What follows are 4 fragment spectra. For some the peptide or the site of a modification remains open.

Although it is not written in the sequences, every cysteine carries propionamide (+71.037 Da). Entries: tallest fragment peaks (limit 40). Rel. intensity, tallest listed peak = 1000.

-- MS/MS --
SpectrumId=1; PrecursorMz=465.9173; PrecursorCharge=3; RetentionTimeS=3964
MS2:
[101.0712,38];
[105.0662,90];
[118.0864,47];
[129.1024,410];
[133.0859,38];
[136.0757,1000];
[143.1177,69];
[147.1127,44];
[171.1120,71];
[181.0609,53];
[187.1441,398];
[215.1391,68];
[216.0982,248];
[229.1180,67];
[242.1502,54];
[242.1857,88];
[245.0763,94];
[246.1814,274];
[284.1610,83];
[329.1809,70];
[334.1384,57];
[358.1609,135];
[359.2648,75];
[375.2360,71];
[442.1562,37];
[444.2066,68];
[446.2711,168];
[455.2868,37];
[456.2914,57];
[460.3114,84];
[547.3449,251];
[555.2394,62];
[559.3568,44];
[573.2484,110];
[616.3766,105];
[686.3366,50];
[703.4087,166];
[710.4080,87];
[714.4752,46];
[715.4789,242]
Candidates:
#1 SQIDELYSTIKV [99%]
Mods: none
Monoisotopic mass: 1394.7293 Da
Precursor error: +0.5 ppm
Intensity explained: 64%
Cleavages seen: 10 of 11
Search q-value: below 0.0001
Neutral mass: 1394.730 Da
Ions assigned: y1+ +V 118.09, y2+ +K 246.18, y3+ +I 359.26, y4+ +T 460.31, y5+ +S 547.34, y6+ +Y 710.41, b2+ +SQ 216.10, b3+ +I 329.18, b4+ +D 444.21, b5+ +E 573.25, b6+ +L 686.34, b5-H2O+ 555.24, int TI-CO 187.14, int TI 215.14, int ID 229.12, int QI 242.15, int IK 242.19, int DE 245.08, int IDE 358.16, Imm-Q 101.07, Imm-Y 136.08
Probably co-isolated: VAIIGAGISGLASIR (3+, m/z 466.62): b2+ 171.11, y3+ 375.24, y4+ 446.27, y5+ 559.36, y6+ 616.38, y7+ 703.41

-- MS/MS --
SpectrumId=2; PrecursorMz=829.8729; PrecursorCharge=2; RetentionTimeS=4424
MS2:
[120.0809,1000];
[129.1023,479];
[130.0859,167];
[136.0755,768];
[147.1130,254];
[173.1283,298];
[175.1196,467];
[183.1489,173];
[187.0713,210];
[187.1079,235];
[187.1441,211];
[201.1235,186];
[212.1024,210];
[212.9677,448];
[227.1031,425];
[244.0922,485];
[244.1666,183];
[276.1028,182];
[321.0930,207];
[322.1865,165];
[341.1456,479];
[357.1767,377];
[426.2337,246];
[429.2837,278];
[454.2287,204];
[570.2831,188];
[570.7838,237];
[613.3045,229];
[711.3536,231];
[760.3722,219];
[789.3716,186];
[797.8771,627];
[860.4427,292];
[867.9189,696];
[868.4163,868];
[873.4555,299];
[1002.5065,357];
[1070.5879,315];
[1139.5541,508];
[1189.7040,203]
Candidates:
#1 [Acetyl]-MM[Oxidation]QAHELFQYFR [75%]
#2 [Acetyl]-M[Oxidation]MQAHELFQYFR [20%]
Neutral mass: 1657.731 Da
Ions assigned for the first candidate: y1+ +R 175.12, y2+ +F 322.19, y4+ +QY 613.30, y5+ +F 760.37, y6+ +L 873.46, y7+ +E 1002.51, y8+ +H 1139.55, y8++ 570.28, b2+ +[Acetyl]-MM[Oxidation] 321.09, parent-CH4SO++ 797.88, Imm-F 120.08, Imm-Y 136.08, y8++ isotope 570.78

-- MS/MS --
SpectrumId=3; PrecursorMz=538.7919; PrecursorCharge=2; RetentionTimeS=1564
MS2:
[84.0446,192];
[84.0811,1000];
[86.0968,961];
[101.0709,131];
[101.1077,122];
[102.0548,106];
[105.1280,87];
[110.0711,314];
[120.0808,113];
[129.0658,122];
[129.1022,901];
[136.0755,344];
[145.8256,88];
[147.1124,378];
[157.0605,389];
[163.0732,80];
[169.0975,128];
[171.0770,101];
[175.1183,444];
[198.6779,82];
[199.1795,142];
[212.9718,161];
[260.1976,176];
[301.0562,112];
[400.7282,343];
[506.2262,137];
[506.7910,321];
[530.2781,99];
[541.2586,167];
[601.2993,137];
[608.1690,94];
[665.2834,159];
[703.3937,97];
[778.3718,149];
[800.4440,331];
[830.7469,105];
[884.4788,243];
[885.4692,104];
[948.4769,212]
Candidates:
#1 KGILEDM[Oxidation]VR [99%]
Mods: oxidation on M7
Monoisotopic mass: 1075.5696 Da
Precursor error: -0.3 ppm
Intensity explained: 44%
Cleavages seen: 4 of 8
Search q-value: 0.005
Neutral mass: 1075.569 Da
Ions assigned: y1+ +R 175.12, y5+ 665.28, y6+ +L 778.37, y8+ +GI 948.48, y8-CH4SO+ 884.48, b2-NH3+ 169.10, a1+ 101.11, parent-CH4SO++ 506.79, parent-NH3++ 530.28, Imm-E-H2O 84.04, Imm-K-NH3 84.08, Imm-L/I 86.10, Imm-E 102.05

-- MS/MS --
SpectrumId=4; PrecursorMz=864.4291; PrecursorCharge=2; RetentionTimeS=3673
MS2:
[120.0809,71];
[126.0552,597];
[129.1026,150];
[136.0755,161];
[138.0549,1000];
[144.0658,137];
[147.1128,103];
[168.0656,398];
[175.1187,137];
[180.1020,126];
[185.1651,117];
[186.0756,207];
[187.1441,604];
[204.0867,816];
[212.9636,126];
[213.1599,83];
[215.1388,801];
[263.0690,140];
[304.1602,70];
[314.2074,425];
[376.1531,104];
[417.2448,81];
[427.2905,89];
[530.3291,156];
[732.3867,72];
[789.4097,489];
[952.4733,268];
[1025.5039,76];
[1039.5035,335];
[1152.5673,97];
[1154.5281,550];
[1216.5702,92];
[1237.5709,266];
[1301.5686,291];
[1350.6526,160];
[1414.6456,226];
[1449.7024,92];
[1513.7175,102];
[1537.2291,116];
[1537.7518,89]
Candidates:
#1 TIVLM[Oxidation]DSYGSDLLER [99%]
Mods: oxidation on M5
Monoisotopic mass: 1726.8448 Da
Precursor error: -0.6 ppm
Intensity explained: 57%
Cleavages seen: 12 of 14
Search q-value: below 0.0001
Neutral mass: 1726.844 Da
Ions assigned: y1+ +R 175.12, y2+ +E 304.16, y3+ +L 417.24, y4+ +L 530.33, y6+ +SD 732.39, y7+ +G 789.41, y8+ +Y 952.47, y9+ +S 1039.50, y10+ +D 1154.53, y11+ +M[Oxidation] 1301.57, y12+ +L 1414.65, y13+ +V 1513.72, b2+ +TI 215.14, b3+ +V 314.21, b4+ +L 427.29, y11-CH4SO+ 1237.57, y12-CH4SO+ 1350.65, a2+ 187.14, int IV-CO 185.17, int IV 213.16, int M[Oxidation]D 263.07, int LM[Oxidation]D 376.15, Imm-Y 136.08

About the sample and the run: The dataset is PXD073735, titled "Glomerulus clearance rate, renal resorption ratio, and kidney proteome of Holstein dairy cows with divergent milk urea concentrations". Organism(s): Bos taurus. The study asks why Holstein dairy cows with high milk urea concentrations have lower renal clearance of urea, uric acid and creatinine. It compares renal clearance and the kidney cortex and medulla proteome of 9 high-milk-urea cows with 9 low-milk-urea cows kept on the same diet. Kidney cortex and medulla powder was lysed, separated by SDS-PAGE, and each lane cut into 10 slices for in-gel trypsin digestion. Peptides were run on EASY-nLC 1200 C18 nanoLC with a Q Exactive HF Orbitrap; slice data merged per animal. The sample: strain: German Holstein; material: kidney cortex and medulla; medium: total mixed ration, 15% crude protein. Protein cleavage by trypsin. Measured on Q Exactive HF.